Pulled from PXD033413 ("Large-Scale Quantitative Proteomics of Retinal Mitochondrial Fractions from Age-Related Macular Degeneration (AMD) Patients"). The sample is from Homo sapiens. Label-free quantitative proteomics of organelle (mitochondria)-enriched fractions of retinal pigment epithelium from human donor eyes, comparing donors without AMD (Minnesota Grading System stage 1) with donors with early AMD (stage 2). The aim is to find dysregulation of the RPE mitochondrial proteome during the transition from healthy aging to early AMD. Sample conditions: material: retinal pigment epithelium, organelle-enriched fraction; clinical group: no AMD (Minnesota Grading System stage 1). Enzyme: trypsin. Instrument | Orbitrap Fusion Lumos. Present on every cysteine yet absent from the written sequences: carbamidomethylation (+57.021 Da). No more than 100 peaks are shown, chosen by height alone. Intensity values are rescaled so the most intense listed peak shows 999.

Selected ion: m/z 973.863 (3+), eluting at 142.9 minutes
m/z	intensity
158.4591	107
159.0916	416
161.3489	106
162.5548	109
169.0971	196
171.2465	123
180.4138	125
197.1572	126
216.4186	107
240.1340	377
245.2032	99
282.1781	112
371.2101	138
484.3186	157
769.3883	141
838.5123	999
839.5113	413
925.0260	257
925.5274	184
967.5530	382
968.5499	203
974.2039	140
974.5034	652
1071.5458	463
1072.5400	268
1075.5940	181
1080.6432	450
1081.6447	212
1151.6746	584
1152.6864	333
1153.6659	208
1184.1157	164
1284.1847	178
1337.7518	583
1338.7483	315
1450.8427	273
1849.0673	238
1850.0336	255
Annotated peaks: y4 at 484.32; y7 at 838.51; y8 at 967.55; y9 at 1080.64; y10 at 1151.67; y11 at 1337.75; y12 at 1450.84; y16++ at 925.03; y24++ at 1284.18; b2 at 169.10; b3 at 240.13; b12 at 1071.55; int(LWA) at 371.21; imm(W) at 159.09; y7 isotope at 839.51; y16++ isotope at 925.53; y8 isotope at 968.55; b12 isotope at 1072.54; y9 isotope at 1081.64; y10 isotope at 1152.69; y11 isotope at 1338.75
Putative peptide: APALGGSFAGLEPMGLLWALEPEKPLVR - 90%
Chemical formula: C136H215N33O36S
Intensity explained: 71%
Bond coverage: 11 of 27
Precursor neutral mass: 2918.567 Da
Order not fixed by the main ion series: A1-P2, G5-E12, P13-L16, P22-K24, P25-R28